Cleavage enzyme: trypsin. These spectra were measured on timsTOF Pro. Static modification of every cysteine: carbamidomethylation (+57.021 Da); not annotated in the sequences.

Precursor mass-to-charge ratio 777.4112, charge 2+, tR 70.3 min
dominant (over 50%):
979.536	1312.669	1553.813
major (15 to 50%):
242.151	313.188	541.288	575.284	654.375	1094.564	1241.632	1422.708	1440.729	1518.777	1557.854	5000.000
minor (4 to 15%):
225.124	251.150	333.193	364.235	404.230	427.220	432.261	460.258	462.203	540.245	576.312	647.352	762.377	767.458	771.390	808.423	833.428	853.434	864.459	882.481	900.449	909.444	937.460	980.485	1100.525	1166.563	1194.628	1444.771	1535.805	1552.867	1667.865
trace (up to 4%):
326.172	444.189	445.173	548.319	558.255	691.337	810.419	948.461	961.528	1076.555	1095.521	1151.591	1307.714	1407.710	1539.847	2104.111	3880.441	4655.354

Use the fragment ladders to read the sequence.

The neutral mass is 1552.808 Da for the 2+ precursor at m/z 777.4112.

y series | from C-terminus | start H2O + H+ (19.018):
y2 333.193: +314.175 = possibly K + W
y3 404.230: +71.037 = A
y4 541.288: +137.058 = H
y5 654.375: +113.087 = L/I
y6 767.458: +113.083 = L/I
y7 882.481: +115.023 = D
y8 979.536: +97.055 = P
y9 1094.564: +115.028 = D
y10 1241.632: +147.068 = F
y11 1312.669: +71.037 = A
y12 1440.729: +128.060 = Q
What is left from the last y ion to MH+: 113.09 = L/I

b ions read from the N-terminal end; the starting point is a proton (1.007):
b2 242.151: +241.144 = possibly L/I + Q
b3 313.188: +71.037 = A
b4 460.258: +147.070 = F
b5 575.284: +115.026 = D
b ion 900.449: +325.165 = an open gap
b ion 1407.710: +507.261 = an open gap
From the last b ion to the whole peptide (MH+, less water): 128.09 = K

Between the cleavages of b 1407.710 and y 333.193, by the precursor mass: 186.08 = W

The peptide comes out as LQAFDPDIIHAWK, calculated mass 1552.804 Da. Note that the steps do not separate L from I.

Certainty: 0.99
Fragment matches:
m/z 225.124: b2-NH3
m/z 242.151: b2
m/z 251.150: internal-IH
m/z 313.188: b3
m/z 326.172: internal-PDI
m/z 333.193: y2
m/z 364.235: internal-IIH
m/z 404.230: y3
m/z 432.261: a4
m/z 460.258: b4
m/z 541.288: y4
m/z 558.255: b5-NH3
m/z 575.284: b5
m/z 576.312: internal-PDIIH
m/z 647.352: internal-PDIIHA
m/z 654.375: y5
m/z 767.458: y6
m/z 882.481: y7
m/z 900.449: b8
m/z 961.528: y8-H2O
m/z 979.536: y8
m/z 1076.555: y9-H2O
m/z 1094.564: y9
m/z 1241.632: y10
m/z 1312.669: y11
m/z 1407.710: b12
m/z 1422.708: y12-H2O
m/z 1440.729: y12
m/z 1553.813: p